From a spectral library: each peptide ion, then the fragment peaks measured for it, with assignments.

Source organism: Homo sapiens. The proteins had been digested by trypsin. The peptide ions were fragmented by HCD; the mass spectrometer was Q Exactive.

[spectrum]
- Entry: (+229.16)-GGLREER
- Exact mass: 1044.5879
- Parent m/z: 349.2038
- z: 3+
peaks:
(120.081, 8)
(134.027, 5)
(136.076, 7)
(139.146, 4)
(149.023, 29)
(151.555, 4)
(157.108, 5) y1-H2O
(158.092, 31) y1-NH3
(175.119, 97) y1
(186.423, 5)
(188.159, 8)
(190.808, 5)
(230.170, 96) tag ion
(247.197, 10)
(248.181, 52)
(255.240, 5)
(286.150, 9) y2-H2O
(302.726, 8)
(304.161, 47) y2
(306.209, 6)
(306.700, 7)
(307.204, 15) b4²⁺
(316.219, 15) a2
(322.559, 6)
(344.213, 100) b2
(352.377, 7)
(357.727, 28)
(371.724, 11) b5²⁺
(376.275, 13)
(380.730, 12)
(408.721, 8)
(415.193, 24) y3-H2O
(417.090, 6)
(422.249, 16)
(433.205, 48) y3
(436.244, 13) b6²⁺
(443.188, 15)
(444.737, 33)
(445.246, 32)
(457.296, 15) b3
(474.249, 8)
(474.325, 10)
(510.947, 8)
(514.791, 10)
(519.098, 8)
(525.544, 7)
(545.088, 7)
(559.270, 7)
(572.279, 11) y4-NH3
(685.359, 8) y5-NH3
(777.712, 9)
Assignment confidence: fairly confident, 85%
Other candidates: (+229.16)-GGIREER (doubtful, 10%)

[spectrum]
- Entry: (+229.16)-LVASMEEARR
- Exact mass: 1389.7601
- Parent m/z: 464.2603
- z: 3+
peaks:
(143.082, 7)
(159.134, 9)
(171.113, 5) int(VA)
(175.119, 83) y1
(185.129, 5)
(186.125, 4)
(186.153, 5)
(187.129, 5)
(191.085, 5)
(201.632, 30) y3²⁺
(211.119, 7)
(216.127, 4)
(230.170, 52) tag ion
(246.156, 9)
(257.640, 6) y4-NH3²⁺
(266.153, 20) y4²⁺
(314.194, 4) y2-NH3
(315.259, 20) a1
(343.254, 46) b1
(353.496, 4)
(357.189, 4) int(EAR)
(375.199, 4)
(376.277, 8)
(385.230, 19) y3-NH3
(402.258, 4) y3
(409.276, 4)
(414.327, 7) a2
(442.323, 79) b2
(458.591, 7)
(471.268, 6)
(475.230, 14) y8²⁺
(489.359, 5)
(496.266, 5)
(504.241, 4)
(513.360, 65) b3
(514.274, 18) y4-NH3
(524.763, 26) y9²⁺
(531.299, 5) y4
(572.395, 8) a4
(581.306, 7)
(582.382, 20) b4-H2O
(600.392, 100) b4
(617.323, 19)
(617.831, 35)
(625.302, 17)
(643.315, 24) y5-NH3
(722.316, 8)
(727.759, 5)
(731.359, 4)
(731.432, 9) b5
(738.337, 4)
(740.382, 20)
(775.352, 5)
(793.954, 4)
(855.293, 4)
(860.477, 8) b6
(861.386, 17) y7-NH3
(889.423, 7)
(892.418, 7)
(931.446, 6) y8-H2O
(932.428, 15) y8-NH3
(950.449, 5)
(989.512, 7) b7
(1031.490, 6) y9-NH3
Assignment confidence: confident, 99%

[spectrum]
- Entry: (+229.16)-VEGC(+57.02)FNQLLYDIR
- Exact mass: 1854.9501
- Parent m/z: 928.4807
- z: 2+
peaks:
(120.081, 5) imm. F
(156.113, 4)
(158.092, 4) y1-NH3
(175.119, 25) y1
(176.160, 4)
(188.159, 4)
(201.124, 2)
(230.170, 42) tag ion
(243.108, 3) int(NQ)
(253.166, 2)
(262.119, 1) int(FN)
(271.176, 8) y2-NH3
(288.203, 100) y2
(298.187, 1)
(301.244, 14) a1
(329.091, 1) int(EGC(+57.02)-H2O)
(329.239, 14) b1
(347.102, 2) int(EGC(+57.02))
(377.238, 7)
(386.204, 2) y3-NH3
(392.181, 1) int(LYD)
(403.230, 3) y3
(430.286, 3) a2
(458.282, 14) b2
(468.726, 3)
(490.322, 3)
(515.303, 5) b3
(524.242, 1)
(532.754, 9)
(535.309, 1)
(566.293, 4) y4
(584.325, 3)
(590.199, 1)
(591.372, 6)
(636.347, 2)
(647.338, 5) a4
(675.334, 16) b4
(679.378, 3) y5
(690.438, 1)
(794.406, 4) a5
(822.400, 8) b5
(908.448, 1) a6
(936.444, 12) b6
(953.471, 3)
(1034.560, 1) y8
(1036.505, 4) a7
(1064.503, 19) b7
(1117.599, 1)
(1149.598, 2) a8
(1160.549, 1)
(1177.589, 11) b8
(1181.625, 2) y9
(1290.671, 4) b9
(1341.672, 1) y10
(1398.684, 8) y11
(1527.726, 8) y12
(1551.741, 1) b11-NH3
(1568.760, 8) b11
(1626.782, 1)
(1671.962, 1)
(1681.813, 4)
(1697.821, 7)
(1698.830, 22)
(1701.823, 3)
Assignment confidence: confident, 99%

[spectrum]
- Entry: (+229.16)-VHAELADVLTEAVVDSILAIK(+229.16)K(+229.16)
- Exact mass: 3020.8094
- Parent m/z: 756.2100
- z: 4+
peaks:
(136.076, 5)
(216.098, 5)
(230.171, 21) tag ion
(231.098, 6) int(TE)
(233.653, 4) b2²⁺
(241.082, 4)
(258.109, 9)
(269.171, 5) b3²⁺
(302.135, 11) int(TEA)
(319.695, 5)
(321.724, 7)
(329.239, 9) b1
(333.693, 27) b4²⁺
(376.276, 42) y1
(385.753, 8)
(390.235, 24) b5²⁺
(416.271, 7)
(423.814, 5) y3²⁺
(425.754, 10) b6²⁺
(450.274, 18)
(459.331, 8) y4²⁺
(466.298, 10) b2
(482.766, 5)
(483.267, 100) b7²⁺
(489.361, 16)
(501.361, 4)
(506.818, 5)
(515.874, 11) y5²⁺
(518.804, 6)
(529.356, 31)
(532.801, 22) b8²⁺
(537.335, 6) b3
(572.417, 5) y6²⁺
(576.393, 27)
(589.343, 6) b9²⁺
(615.931, 15) y7²⁺
(630.862, 11) b10-H2O²⁺
(642.440, 34)
(647.430, 26)
(666.379, 15) b4
(673.446, 13) y8²⁺
(695.380, 4) b11-H2O²⁺
(722.980, 20) y9²⁺
(733.535, 7) y2
(758.462, 4)
(770.498, 20)
(772.513, 13) y10²⁺
(776.473, 18)
(779.462, 5) b5
(808.031, 8) y11²⁺
(846.620, 6) y3
(850.498, 4) b6
(872.549, 4) y12²⁺
(899.541, 49)
(917.656, 13) y4
(939.538, 9)
(965.527, 20) b7
(1012.625, 21)
(1030.742, 10) y5
(1053.578, 4)
(1064.596, 7) b8
(1111.694, 8)
(1154.629, 7)
(1345.885, 5) y8
Assignment confidence: confident, 99%

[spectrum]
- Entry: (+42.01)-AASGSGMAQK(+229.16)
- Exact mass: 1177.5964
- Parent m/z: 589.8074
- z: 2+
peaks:
(133.043, 3)
(136.076, 5)
(141.066, 3) int(AS-H2O)
(145.061, 4) int(SG)
(156.077, 4)
(159.076, 3) int(AS)
(173.150, 3)
(175.119, 14)
(176.160, 4)
(184.072, 3)
(185.092, 27) b2
(188.160, 8)
(189.069, 3) int(GM)
(198.088, 10)
(199.108, 3)
(209.103, 3)
(226.119, 3)
(230.170, 84) tag ion
(242.077, 11)
(244.129, 5) a3
(248.181, 48)
(254.114, 19) b3-H2O
(260.088, 9)
(271.104, 4)
(271.140, 3)
(272.124, 10) b3
(273.213, 3)
(311.135, 29) b4-H2O
(313.244, 3)
(329.145, 9) b4
(331.218, 3)
(340.687, 3)
(342.140, 7)
(372.167, 3)
(375.578, 17)
(375.912, 4)
(376.276, 100) y1
(380.156, 5)
(398.168, 4) b5-H2O
(412.274, 4)
(430.287, 4)
(436.293, 3)
(455.191, 16) b6-H2O
(463.307, 9)
(473.181, 3)
(473.328, 17)
(485.807, 5)
(486.325, 4) y2-H2O
(487.307, 17) y2-NH3
(491.300, 16)
(501.324, 24)
(504.335, 56) y2
(558.344, 5) y3-NH3
(561.356, 3)
(562.361, 4)
(575.373, 67) y3
(604.387, 4)
(641.345, 3)
(681.414, 3)
(691.416, 11)
(706.408, 16) y4
(763.436, 23) y5
(850.464, 9) y6
(907.486, 4) y7
Assignment confidence: confident, 99%

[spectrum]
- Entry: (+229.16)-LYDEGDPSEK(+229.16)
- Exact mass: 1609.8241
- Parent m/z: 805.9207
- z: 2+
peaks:
(138.055, 3)
(173.150, 5)
(175.156, 1)
(186.153, 2)
(188.159, 5)
(204.086, 2)
(222.573, 1)
(229.167, 2)
(230.159, 3)
(230.170, 69) tag ion
(234.404, 1)
(248.180, 7)
(258.292, 1)
(315.259, 20) a1
(329.238, 1)
(331.705, 1)
(343.254, 25) b1
(368.798, 1)
(376.275, 21) y1
(450.553, 1)
(473.331, 1)
(503.832, 1)
(505.318, 8) y2
(506.316, 10) b2
(506.991, 1)
(533.277, 1)
(534.287, 1)
(570.385, 2)
(580.192, 2)
(592.349, 6) y3
(600.870, 1)
(602.339, 2)
(621.344, 33) b3
(688.399, 6)
(689.403, 100) y4
(716.125, 2)
(722.390, 2) a4
(750.385, 7) b4
(814.355, 2)
(822.628, 2)
(836.407, 2)
(837.960, 2)
(850.454, 3)
(861.452, 5) y6
(921.423, 2)
(922.435, 61) b6
(990.494, 8) y7
(1106.519, 2) b8
(1235.558, 2) b9
(1268.583, 7) y9
(1381.672, 3)
(1398.991, 2)
(1438.656, 2)
(1452.711, 3)
(1453.704, 9)
(1456.714, 8)
(1628.515, 2)
Assignment confidence: confident, 99%